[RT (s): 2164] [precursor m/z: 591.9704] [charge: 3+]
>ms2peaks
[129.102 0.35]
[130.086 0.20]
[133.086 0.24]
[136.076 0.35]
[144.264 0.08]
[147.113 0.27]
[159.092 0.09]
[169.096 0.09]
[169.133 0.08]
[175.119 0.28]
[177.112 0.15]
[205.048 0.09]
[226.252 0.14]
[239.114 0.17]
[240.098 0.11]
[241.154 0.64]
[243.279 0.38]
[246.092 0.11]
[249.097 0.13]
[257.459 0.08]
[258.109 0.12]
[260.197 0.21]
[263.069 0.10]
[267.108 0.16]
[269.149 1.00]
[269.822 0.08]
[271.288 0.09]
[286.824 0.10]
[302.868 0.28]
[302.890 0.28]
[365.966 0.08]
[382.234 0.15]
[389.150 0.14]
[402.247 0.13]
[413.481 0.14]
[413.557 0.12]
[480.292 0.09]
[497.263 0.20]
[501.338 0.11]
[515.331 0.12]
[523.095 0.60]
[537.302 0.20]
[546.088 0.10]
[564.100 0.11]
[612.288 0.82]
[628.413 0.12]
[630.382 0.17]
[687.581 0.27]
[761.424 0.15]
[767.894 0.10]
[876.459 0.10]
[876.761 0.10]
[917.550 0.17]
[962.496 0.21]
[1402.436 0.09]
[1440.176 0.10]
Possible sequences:
1. (+26.02)-LELDDVTSNMEQIIK (90%)
Modifications: an acetaldehyde adduct on the N-terminus
Monoisotopic mass: 1772.8866 Da
Error: +1.6 ppm
Cleavages seen: 10 of 14
Observed mass: 1772.889 Da
Ion assignments: 147.113 y1, 260.197 y2, 501.338 y4, 630.382 y5, 761.424 y6, 962.496 y8, 269.149 b2, 382.234 b3, 497.263 b4, 612.288 b5, 129.102 y1-H2O, 130.086 y1-NH3, 241.154 a2, 389.150 int MEQ

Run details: Sample source (organism): Mus musculus. Conditions of this sample: genotype: wild type; treatment: IgG control pull-down. Enzyme: trypsin. Instrument: Q Exactive, HCD.